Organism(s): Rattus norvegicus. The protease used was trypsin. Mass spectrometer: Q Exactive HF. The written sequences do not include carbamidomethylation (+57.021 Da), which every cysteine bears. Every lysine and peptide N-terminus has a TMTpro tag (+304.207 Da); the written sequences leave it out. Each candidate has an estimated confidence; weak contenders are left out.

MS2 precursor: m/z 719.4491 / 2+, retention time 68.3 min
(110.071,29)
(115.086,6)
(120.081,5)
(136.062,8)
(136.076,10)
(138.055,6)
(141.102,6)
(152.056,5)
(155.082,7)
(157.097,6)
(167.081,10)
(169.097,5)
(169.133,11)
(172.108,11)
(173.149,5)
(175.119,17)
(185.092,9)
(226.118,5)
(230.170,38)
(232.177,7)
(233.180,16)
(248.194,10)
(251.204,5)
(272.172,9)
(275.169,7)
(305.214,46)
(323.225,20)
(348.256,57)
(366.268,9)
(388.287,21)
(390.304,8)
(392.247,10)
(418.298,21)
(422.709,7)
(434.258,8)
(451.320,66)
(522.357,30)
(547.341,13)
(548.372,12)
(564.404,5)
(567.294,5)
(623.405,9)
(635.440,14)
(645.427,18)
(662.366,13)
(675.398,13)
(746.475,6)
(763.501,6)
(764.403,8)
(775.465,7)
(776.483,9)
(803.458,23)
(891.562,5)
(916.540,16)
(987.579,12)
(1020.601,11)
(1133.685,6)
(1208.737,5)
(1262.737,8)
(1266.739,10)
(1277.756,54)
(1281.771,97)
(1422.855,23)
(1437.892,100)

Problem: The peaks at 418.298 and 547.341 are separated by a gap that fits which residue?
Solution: The spacing comes out at 129.043. That corresponds to glutamate (E), residue mass 129.043.

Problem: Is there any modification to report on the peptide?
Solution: None to report.

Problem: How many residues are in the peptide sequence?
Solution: Peptide length = 7 residues.

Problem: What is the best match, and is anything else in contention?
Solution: LEQQLAK
Reliability: 99%

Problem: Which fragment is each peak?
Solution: tag ion 305.214 | a1 390.304 | b1 418.298 | y1 451.320 | y2 522.357 | b2 547.341 | y3 635.440 | b3 675.398 | y4-NH3 746.475 | y4 763.501 | a4 775.465 | b4 803.458 | y5 891.562 | b5 916.540 | b6 987.579 | y6 1020.601 | precursor 1437.892

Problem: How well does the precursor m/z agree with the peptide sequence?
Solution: The deviation from the calculated m/z of 719.4497 is -0.8 ppm.

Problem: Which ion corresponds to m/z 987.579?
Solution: At m/z 987.579 the ion is b6, which denotes the first 6 residues (LEQQLA), charge 1+.

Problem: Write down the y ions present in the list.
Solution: y1, y2, y3, y4, y5 and y6.